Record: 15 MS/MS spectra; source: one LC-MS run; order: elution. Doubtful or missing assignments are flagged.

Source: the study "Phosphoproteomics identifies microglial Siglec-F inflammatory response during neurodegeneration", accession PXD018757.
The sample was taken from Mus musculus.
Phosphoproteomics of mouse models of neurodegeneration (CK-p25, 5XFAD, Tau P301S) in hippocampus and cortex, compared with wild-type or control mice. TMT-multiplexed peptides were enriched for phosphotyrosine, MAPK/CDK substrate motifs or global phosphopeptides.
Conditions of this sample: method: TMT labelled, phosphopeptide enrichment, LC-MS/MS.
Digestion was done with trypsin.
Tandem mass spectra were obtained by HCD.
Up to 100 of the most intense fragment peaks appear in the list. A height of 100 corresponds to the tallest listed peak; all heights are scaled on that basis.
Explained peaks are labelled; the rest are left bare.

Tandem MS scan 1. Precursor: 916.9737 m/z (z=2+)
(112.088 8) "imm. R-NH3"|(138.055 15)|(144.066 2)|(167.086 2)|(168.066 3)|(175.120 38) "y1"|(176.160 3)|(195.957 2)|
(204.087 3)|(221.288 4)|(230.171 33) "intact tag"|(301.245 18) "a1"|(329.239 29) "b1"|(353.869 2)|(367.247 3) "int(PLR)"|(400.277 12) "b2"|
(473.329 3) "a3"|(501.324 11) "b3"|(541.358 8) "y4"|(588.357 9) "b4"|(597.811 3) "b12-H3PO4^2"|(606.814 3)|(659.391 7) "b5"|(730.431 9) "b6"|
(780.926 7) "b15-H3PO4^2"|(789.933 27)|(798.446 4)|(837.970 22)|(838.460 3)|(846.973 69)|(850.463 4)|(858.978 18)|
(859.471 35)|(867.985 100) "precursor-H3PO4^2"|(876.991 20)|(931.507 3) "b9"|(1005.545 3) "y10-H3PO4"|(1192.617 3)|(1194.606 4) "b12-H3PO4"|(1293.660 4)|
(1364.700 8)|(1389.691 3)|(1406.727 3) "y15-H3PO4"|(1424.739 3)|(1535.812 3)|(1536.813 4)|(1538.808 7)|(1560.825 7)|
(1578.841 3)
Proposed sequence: (+229.16)-VATSAASGGHGS(+79.97)PLRR (confidence 98%)
Mass error: +3.9 ppm; Taxon: Mus musculus

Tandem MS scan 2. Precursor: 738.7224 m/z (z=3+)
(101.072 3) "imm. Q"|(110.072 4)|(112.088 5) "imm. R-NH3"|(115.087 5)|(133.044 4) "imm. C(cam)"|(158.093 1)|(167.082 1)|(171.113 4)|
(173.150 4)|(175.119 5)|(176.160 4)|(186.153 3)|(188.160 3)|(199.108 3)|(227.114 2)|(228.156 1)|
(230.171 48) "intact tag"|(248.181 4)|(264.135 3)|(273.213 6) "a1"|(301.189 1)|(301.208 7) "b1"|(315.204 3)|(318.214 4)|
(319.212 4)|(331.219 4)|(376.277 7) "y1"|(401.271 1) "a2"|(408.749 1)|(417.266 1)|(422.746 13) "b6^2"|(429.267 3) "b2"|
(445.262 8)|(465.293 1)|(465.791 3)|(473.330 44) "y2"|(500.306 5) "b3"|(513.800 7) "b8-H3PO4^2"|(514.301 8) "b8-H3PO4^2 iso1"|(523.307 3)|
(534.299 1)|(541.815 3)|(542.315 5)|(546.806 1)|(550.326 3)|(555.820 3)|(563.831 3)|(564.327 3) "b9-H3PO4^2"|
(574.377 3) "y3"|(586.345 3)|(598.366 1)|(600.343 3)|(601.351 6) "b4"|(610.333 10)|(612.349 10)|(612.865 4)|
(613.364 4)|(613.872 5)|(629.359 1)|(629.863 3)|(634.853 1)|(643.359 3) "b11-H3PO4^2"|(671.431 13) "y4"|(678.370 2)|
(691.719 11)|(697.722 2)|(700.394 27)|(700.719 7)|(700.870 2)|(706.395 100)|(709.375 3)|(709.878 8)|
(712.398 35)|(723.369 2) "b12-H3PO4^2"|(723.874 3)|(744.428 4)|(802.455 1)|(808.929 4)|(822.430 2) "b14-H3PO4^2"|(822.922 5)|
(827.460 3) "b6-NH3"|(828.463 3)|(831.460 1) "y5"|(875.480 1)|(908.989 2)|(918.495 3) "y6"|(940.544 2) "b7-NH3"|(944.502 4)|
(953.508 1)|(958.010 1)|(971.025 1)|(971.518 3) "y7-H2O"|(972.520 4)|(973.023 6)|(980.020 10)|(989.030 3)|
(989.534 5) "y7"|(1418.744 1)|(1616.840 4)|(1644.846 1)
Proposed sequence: (+229.16)-AQATSRLS(+79.97)TASC(+57.02)PTPK(+229.16) (confidence 95%); alternatively (+229.16)-AQATSRLST(+79.97)ASC(+57.02)PTPK(+229.16) (confidence 5%)
Mass error: +7.8 ppm; Taxon: Mus musculus

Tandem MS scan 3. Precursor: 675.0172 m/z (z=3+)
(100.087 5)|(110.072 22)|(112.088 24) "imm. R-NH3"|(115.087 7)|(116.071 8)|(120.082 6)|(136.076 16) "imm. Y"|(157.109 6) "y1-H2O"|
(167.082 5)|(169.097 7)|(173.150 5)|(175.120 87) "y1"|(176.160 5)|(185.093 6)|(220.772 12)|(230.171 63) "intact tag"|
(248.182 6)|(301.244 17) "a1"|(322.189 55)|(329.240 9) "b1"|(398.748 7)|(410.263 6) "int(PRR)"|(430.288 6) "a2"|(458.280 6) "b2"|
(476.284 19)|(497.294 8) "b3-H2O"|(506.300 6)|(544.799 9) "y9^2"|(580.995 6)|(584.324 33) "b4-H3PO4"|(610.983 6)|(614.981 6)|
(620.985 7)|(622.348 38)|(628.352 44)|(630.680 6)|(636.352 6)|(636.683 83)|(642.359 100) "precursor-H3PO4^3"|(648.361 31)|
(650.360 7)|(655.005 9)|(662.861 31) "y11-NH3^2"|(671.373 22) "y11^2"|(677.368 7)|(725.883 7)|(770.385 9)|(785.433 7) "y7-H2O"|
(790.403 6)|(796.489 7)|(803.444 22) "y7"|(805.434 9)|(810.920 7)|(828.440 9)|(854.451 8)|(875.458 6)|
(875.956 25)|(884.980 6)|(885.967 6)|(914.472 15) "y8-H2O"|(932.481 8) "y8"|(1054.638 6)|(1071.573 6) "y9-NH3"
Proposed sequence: (+229.16)-VEGS(+79.97)PRREPSYPALR (confidence 99%)
Mass error: +2.3 ppm; Taxon: Mus musculus

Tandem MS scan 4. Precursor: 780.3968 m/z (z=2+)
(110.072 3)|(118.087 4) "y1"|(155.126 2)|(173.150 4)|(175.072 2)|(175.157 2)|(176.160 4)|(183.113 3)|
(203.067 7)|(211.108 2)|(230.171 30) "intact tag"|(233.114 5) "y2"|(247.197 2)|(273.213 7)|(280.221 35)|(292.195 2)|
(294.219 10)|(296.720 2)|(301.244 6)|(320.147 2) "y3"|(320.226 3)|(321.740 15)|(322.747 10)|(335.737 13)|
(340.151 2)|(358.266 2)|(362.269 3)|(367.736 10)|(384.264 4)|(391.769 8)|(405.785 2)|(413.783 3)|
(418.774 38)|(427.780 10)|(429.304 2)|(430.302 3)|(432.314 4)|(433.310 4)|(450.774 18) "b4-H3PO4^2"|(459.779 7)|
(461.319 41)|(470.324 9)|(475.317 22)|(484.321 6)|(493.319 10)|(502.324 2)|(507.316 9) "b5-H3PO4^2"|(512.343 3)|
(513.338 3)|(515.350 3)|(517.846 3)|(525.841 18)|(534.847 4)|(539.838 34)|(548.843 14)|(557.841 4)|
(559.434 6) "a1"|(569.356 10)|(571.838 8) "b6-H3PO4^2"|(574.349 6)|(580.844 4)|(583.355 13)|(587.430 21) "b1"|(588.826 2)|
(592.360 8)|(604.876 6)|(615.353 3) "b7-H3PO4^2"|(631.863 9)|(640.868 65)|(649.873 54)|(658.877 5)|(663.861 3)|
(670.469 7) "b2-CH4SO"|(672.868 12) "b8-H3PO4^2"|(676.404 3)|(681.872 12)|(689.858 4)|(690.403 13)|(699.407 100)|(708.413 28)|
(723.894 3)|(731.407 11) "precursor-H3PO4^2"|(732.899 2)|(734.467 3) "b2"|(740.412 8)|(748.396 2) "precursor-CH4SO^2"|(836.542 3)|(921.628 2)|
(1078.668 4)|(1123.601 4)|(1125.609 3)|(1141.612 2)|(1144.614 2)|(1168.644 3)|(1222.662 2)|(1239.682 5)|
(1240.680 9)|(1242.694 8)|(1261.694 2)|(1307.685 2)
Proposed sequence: (+229.16)-K(+229.16)M(+15.99)PS(+79.97)IESDV (confidence 85%)
Mass error: +4.5 ppm; Taxon: Mus musculus

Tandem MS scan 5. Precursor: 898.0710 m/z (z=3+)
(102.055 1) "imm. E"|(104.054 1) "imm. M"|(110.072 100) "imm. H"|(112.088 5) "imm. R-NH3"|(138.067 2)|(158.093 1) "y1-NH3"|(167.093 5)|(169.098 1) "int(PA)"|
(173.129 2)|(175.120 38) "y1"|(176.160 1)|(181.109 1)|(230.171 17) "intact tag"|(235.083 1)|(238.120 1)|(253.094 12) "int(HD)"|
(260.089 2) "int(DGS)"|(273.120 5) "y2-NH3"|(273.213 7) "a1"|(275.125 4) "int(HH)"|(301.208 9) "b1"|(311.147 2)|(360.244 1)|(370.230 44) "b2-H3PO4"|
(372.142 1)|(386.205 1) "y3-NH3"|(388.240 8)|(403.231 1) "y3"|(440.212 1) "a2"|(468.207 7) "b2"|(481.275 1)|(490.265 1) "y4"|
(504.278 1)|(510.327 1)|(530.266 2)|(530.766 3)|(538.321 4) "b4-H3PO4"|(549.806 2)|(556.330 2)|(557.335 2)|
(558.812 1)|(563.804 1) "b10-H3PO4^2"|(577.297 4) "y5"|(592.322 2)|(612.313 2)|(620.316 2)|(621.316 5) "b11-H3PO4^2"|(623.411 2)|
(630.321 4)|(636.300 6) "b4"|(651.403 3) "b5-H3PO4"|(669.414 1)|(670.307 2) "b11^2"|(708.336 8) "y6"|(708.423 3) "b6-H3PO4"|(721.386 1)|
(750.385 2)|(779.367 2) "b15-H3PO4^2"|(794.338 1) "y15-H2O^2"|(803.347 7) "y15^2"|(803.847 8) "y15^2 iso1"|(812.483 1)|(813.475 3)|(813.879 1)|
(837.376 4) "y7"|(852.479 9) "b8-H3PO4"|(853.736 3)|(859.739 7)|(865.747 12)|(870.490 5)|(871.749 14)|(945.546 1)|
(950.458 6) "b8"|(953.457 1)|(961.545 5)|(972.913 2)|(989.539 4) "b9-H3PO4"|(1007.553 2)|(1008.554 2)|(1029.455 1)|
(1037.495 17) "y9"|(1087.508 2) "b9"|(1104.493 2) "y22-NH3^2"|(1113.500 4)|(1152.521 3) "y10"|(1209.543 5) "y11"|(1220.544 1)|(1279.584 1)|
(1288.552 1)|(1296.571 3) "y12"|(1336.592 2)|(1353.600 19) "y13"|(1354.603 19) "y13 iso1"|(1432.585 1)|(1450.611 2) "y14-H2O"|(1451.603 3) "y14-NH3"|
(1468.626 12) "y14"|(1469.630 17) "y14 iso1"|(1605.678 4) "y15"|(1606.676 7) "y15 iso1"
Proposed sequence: (+229.16)-AS(+79.97)PALGSGHHDGSGDSLEMSSLDR (confidence 98%)
Mass error: +4.2 ppm

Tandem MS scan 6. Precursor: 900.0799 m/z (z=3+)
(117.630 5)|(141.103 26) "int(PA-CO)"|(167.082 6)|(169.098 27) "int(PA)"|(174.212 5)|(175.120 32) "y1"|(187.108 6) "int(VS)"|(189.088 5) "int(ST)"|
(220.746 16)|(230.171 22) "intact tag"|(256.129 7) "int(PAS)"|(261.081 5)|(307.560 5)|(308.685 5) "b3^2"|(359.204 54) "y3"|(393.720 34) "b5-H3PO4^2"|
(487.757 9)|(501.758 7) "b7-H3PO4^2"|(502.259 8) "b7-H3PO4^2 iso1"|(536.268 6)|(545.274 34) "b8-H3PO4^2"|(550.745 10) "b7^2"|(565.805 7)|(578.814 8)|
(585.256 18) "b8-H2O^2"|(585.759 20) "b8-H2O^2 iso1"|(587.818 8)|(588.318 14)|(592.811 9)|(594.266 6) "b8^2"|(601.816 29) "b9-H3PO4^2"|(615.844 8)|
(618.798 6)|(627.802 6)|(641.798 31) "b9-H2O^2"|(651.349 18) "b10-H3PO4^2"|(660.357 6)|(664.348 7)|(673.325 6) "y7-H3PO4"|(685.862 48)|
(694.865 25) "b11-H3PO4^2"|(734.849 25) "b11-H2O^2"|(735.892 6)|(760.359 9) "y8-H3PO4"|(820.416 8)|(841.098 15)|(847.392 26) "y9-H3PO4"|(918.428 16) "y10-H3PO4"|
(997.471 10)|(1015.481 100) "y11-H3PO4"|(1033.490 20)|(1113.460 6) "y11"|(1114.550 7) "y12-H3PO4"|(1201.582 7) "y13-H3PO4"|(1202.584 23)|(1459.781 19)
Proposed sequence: (+229.16)-ETRTS(+79.97)SESIVSVPASSTSGS(+79.97)PSR (confidence 50%); alternatively (+229.16)-ETRT(+79.97)SSESIVSVPASSTSGS(+79.97)PSR (confidence 20%); alternatively (+229.16)-ETRTS(+79.97)SESIVSVPASSTS(+79.97)GSPSR (confidence 5%)

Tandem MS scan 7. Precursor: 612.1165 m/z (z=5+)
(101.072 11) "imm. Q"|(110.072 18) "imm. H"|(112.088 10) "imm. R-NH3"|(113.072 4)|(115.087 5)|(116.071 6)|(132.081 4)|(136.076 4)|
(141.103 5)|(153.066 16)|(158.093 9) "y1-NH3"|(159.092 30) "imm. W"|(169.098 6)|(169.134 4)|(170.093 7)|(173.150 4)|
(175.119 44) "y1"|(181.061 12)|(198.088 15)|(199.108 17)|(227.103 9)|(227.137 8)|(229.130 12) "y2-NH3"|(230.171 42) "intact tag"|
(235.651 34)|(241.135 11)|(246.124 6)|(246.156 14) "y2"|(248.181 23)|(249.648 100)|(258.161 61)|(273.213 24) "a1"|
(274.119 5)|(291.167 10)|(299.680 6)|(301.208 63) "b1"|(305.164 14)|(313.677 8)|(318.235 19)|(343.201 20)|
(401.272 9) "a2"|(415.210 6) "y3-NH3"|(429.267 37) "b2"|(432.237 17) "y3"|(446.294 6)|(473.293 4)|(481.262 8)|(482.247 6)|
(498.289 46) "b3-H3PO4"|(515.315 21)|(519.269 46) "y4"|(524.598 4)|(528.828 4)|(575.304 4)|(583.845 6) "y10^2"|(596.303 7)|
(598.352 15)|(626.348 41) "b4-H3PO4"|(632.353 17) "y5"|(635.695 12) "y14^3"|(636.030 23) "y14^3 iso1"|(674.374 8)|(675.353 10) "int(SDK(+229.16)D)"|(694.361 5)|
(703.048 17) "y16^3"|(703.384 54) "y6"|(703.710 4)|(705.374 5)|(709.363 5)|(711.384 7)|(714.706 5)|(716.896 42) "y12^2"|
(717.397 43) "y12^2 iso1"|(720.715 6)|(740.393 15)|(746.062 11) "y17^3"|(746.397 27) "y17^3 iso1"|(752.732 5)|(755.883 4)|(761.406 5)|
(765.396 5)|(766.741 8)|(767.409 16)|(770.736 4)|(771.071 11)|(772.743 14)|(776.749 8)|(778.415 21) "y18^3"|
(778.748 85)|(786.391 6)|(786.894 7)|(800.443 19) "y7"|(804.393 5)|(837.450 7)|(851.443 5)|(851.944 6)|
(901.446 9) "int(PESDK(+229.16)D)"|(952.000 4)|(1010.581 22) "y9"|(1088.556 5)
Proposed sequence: (+229.16)-AQS(+79.97)QPESDK(+229.16)DHERPLPALSWAR (confidence 98%)
Mass error: +5.8 ppm; Taxon: Mus musculus

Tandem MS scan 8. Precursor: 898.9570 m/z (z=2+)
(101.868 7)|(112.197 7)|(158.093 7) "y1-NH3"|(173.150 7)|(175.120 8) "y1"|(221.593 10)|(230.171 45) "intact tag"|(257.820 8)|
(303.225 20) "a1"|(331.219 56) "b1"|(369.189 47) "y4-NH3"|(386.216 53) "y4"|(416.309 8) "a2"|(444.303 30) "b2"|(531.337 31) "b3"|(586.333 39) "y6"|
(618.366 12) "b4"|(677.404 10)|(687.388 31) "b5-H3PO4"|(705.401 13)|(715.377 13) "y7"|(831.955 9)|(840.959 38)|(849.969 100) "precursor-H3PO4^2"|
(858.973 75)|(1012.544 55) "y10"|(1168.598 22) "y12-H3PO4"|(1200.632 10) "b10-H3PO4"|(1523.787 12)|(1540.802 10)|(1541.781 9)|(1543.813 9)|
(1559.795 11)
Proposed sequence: (+229.16)-TISSS(+79.97)PSIESLPGGR (confidence 85%); alternatively (+229.16)-TISSSPS(+79.97)IESLPGGR (confidence 15%)
Mass error: +4.1 ppm; Taxon: Mus musculus

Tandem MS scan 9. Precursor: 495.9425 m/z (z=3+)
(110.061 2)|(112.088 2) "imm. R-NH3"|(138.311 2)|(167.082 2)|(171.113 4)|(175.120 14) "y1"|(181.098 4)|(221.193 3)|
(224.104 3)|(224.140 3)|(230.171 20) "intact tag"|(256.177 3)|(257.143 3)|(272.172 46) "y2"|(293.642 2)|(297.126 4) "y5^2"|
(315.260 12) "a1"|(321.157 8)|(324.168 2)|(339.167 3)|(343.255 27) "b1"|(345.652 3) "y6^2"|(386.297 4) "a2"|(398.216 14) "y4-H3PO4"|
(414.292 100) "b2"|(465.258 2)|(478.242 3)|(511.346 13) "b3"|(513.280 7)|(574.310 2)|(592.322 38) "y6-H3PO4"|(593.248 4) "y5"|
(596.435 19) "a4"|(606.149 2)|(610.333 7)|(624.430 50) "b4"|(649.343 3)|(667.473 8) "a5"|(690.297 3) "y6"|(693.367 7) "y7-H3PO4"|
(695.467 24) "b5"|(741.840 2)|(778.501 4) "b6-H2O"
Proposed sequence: (+229.16)-LAPLATPPGS(+79.97)PR (confidence 99%)
Mass error: +6.8 ppm; Taxon: Mus musculus

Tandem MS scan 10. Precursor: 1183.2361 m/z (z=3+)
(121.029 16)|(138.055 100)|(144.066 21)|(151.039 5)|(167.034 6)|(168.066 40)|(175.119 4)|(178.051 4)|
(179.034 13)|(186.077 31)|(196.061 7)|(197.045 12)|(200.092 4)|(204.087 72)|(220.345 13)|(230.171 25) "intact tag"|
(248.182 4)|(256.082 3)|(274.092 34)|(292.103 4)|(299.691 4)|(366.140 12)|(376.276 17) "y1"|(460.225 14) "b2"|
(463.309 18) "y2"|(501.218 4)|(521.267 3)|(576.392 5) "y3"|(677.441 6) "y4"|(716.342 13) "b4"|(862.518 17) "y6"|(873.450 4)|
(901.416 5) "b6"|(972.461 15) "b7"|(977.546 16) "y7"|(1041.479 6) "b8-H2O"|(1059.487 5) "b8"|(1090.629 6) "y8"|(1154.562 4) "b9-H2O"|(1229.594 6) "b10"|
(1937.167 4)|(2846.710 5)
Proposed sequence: (+229.16)-DDQQQGASLGTSQDNSQTS(+79.97)SLIDGQTLSK(+229.16) (confidence 20%); alternatively (+229.16)-DDQQQGASLGTS(+79.97)QDNSQTSSLIDGQTLSK(+229.16) (confidence 15%); alternatively (+229.16)-DDQQQGASLGTSQDNSQTSS(+79.97)LIDGQTLSK(+229.16) (confidence 15%); alternatively (+229.16)-DDQQQGASLGTSQDNS(+79.97)QTSSLIDGQTLSK(+229.16) (confidence 15%)

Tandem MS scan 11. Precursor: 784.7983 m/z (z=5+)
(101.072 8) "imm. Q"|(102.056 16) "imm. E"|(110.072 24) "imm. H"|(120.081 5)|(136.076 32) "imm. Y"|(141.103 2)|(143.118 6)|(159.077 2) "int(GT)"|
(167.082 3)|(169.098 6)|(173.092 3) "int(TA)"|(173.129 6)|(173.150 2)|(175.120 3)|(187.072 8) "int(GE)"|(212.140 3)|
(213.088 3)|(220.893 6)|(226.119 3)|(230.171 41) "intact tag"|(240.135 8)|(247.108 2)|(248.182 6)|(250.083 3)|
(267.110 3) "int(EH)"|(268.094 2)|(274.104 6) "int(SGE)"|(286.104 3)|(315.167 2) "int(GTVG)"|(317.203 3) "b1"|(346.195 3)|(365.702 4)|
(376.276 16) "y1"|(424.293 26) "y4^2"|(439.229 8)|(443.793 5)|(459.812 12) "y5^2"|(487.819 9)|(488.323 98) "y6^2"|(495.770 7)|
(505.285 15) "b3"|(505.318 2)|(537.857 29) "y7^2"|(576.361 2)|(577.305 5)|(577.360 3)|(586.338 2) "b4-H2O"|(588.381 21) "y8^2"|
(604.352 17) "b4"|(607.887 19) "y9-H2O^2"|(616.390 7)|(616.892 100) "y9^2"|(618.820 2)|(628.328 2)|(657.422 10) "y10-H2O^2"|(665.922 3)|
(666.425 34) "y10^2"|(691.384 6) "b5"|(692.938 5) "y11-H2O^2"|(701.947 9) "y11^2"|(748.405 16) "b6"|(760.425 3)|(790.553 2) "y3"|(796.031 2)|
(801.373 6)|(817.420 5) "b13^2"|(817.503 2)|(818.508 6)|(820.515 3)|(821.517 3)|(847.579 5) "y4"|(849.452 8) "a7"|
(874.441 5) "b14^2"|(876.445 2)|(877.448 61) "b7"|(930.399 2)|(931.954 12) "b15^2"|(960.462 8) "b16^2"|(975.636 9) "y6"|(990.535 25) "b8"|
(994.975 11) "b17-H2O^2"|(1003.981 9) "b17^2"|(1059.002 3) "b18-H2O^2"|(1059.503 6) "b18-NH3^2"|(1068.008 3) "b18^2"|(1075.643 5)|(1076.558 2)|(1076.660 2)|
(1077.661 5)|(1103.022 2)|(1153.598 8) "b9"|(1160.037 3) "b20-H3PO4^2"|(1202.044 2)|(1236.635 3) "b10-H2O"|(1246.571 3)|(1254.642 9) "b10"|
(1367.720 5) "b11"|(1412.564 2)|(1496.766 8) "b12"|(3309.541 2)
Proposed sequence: (+229.16)-STSVSGEIYTLEHNDGSQS(+79.97)DTAVGTVGAGGK(+229.16)K(+229.16) (confidence 55%); alternatively (+229.16)-STSVSGEIYTLEHNDGS(+79.97)QSDTAVGTVGAGGK(+229.16)K(+229.16) (confidence 30%); alternatively (+229.16)-STSVSGEIYTLEHNDGSQSDT(+79.97)AVGTVGAGGK(+229.16)K(+229.16) (confidence 10%); alternatively (+229.16)-STSVSGEIYTLEHNDGSQSDTAVGT(+79.97)VGAGGK(+229.16)K(+229.16) (confidence 5%)
Taxon: Mus musculus

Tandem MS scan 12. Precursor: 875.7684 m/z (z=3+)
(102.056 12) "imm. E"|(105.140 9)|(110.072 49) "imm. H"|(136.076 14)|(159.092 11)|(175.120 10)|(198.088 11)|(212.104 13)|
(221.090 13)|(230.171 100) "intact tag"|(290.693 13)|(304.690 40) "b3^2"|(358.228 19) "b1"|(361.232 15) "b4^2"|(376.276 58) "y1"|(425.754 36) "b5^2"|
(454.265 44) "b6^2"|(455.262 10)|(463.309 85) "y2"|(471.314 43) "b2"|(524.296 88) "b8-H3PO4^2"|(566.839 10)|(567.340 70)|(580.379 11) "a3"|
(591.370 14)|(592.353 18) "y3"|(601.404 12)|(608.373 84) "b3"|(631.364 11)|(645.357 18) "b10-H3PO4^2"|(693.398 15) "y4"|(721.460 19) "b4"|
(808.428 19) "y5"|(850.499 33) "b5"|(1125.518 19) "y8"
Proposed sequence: (+229.16)-QLHIEGAS(+79.97)LELSDDDTESK(+229.16) (confidence 99%)
Mass error: +8.0 ppm; Taxon: Mus musculus

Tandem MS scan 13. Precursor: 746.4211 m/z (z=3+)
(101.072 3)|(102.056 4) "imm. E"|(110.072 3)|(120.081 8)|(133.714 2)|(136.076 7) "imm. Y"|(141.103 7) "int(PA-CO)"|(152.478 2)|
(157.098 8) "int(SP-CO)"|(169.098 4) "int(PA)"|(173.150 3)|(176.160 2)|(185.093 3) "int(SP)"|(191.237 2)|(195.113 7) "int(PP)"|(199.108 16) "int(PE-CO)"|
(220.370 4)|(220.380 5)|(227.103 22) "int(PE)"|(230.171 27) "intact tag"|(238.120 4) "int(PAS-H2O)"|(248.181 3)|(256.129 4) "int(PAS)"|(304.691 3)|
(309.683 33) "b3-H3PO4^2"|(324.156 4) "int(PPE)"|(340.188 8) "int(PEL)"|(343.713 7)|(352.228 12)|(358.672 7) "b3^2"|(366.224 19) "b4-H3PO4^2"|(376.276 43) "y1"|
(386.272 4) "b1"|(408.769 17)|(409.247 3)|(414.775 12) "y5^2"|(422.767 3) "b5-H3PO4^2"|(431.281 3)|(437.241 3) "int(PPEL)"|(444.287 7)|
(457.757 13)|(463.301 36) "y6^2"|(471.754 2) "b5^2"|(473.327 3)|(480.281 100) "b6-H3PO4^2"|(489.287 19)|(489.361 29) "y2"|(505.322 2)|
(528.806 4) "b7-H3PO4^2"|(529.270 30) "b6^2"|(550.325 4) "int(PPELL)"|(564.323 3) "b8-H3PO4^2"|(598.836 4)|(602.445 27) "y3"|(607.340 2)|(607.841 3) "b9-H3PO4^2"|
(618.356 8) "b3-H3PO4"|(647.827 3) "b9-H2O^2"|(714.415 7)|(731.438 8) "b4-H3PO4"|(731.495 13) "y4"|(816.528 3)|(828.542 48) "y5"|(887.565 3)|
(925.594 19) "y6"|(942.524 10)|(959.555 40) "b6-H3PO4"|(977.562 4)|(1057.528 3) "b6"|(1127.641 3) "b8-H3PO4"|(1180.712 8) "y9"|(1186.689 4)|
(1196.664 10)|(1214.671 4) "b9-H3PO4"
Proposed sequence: (+229.16)-RYS(+79.97)LIDPASPPELLK(+229.16) (confidence 99%)
Mass error: +6.3 ppm

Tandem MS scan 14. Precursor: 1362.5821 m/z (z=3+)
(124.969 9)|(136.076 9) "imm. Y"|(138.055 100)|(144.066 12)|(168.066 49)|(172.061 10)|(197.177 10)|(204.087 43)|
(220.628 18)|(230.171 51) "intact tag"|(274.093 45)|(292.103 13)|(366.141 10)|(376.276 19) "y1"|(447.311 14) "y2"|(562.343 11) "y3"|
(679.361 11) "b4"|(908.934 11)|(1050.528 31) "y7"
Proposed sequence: (+229.16)-GQTYAT(+79.97)EWSDDESGNPFGGNEANGGANPFEDDAK(+229.16) (confidence 25%); alternatively (+229.16)-GQTYATEWS(+79.97)DDESGNPFGGNEANGGANPFEDDAK(+229.16) (confidence 15%); alternatively (+229.16)-GQTYATEWSDDES(+79.97)GNPFGGNEANGGANPFEDDAK(+229.16) (confidence 15%); alternatively (+229.16)-GQTY(+79.97)ATEWSDDESGNPFGGNEANGGANPFEDDAK(+229.16) (confidence 5%)

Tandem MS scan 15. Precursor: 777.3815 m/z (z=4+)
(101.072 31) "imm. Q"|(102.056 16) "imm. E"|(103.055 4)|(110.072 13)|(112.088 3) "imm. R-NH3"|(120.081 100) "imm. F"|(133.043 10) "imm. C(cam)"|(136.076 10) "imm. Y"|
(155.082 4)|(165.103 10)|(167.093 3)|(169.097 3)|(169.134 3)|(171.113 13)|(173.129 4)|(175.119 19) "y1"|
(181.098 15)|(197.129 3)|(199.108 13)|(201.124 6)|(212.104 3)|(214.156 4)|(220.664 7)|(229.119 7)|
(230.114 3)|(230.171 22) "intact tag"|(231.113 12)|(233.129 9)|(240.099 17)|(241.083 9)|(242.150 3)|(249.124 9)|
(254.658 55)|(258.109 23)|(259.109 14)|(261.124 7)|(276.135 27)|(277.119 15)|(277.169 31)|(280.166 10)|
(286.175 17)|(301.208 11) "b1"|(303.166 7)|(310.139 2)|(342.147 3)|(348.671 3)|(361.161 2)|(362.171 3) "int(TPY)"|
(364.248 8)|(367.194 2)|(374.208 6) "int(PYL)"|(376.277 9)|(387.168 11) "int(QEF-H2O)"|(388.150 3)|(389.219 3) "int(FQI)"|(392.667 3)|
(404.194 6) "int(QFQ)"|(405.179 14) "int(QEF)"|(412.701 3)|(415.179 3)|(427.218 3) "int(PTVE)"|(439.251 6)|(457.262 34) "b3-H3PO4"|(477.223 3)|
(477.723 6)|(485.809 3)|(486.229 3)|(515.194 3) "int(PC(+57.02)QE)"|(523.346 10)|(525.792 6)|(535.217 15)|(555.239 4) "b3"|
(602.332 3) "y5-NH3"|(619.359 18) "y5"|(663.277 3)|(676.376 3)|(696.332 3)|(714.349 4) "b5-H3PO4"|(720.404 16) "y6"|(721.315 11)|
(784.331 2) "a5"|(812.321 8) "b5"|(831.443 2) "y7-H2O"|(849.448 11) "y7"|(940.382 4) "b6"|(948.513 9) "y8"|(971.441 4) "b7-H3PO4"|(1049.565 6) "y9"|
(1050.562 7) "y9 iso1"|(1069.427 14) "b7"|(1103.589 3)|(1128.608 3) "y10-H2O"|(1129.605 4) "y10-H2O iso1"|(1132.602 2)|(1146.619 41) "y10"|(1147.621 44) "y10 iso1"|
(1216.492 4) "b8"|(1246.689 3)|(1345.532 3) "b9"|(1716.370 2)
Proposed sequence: (+229.16)-ASS(+79.97)PC(+57.02)QEFEQFQIVPTVETPYLAR (confidence 75%); alternatively (+229.16)-AS(+79.97)SPC(+57.02)QEFEQFQIVPTVETPYLAR (confidence 25%)
Taxon: Mus musculus